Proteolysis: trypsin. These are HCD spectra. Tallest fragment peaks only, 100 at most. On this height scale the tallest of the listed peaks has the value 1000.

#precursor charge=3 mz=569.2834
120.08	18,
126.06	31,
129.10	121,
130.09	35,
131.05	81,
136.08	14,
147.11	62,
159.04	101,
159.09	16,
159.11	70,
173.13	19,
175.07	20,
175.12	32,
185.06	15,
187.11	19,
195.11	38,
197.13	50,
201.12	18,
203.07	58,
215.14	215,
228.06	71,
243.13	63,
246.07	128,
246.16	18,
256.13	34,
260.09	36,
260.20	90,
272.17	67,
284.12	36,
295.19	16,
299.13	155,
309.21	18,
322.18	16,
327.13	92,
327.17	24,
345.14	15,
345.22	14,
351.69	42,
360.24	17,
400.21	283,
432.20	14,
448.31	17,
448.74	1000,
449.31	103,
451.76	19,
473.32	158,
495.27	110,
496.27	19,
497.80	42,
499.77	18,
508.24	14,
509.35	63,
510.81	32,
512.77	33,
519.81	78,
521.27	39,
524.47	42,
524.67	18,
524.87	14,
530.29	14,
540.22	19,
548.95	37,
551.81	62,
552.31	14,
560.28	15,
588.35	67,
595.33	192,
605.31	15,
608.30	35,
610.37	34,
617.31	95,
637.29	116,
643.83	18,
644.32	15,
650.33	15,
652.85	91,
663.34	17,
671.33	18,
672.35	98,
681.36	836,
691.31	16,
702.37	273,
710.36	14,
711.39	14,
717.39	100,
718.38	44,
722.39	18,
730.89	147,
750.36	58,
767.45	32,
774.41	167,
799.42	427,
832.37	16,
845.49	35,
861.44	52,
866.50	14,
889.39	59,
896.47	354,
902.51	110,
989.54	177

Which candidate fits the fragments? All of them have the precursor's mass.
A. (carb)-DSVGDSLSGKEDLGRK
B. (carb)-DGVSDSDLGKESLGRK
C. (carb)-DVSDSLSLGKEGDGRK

A

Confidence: confident, 99%
What each peak is: 147.11 y1+, 360.24 y3+, 473.32 y4+, 588.35 y5+, 717.39 y6+, 845.49 y7+, 902.51 y8+, 451.76 y8++, 989.54 y9+, 495.27 y9++, 551.81 y10++, 595.33 y11++, 652.85 y12++, 681.36 y13++, 730.89 y14++, 774.41 y15++, 159.04 b1+, 246.07 b2+, 345.14 b3+, 129.10 y1-H2O+, 130.09 y1-NH3+, 643.83 y12-H2O++, 672.35 y13-H2O++, 722.39 y14-NH3++, 228.06 b2-H2O+, 327.13 b3-H2O+, 131.05 a1+, 260.09 GDS internal